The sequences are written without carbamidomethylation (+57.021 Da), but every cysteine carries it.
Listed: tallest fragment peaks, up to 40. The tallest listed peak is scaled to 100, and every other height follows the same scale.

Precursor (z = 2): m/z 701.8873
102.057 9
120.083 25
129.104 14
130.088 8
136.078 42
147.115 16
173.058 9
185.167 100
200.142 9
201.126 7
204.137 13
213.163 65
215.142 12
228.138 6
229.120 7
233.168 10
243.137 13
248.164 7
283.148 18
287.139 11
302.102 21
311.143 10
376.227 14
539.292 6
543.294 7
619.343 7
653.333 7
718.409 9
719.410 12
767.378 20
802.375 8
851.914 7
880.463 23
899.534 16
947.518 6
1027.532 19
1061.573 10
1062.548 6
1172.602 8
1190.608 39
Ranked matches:
* VLYFLNNYQTK: fairly confident, 90%
Bonds covered: 9 of 10; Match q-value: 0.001; Protein's organism: Carnobacterium maltaromaticum; Neutral mass: 1401.760 Da
Fragment annotation: y1 = 147.115 | y2 = 248.164 | y4 = 539.292 | y5 = 653.333 | y6 = 767.378 | y7 = 880.463 | y9 = 1190.608 | b2 = 213.163 | b3 = 376.227 | b8 = 1027.532 | y1-H2O = 129.104 | y1-NH3 = 130.088 | a2 = 185.167 | int. LN-CO = 200.142 | int. LN = 228.138 | int. YF-CO = 283.148 | int. YF = 311.143 | immonium F = 120.083 | immonium Y = 136.078

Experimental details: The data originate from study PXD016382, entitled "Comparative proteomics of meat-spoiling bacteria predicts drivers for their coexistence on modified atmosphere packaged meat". Sample conditions: material: bacterial cells; medium: meat simulation medium; time: exponential growth phase. Protein digestion was performed with trypsin. Fragment spectra were generated by HCD and measured on Q Exactive HF-X.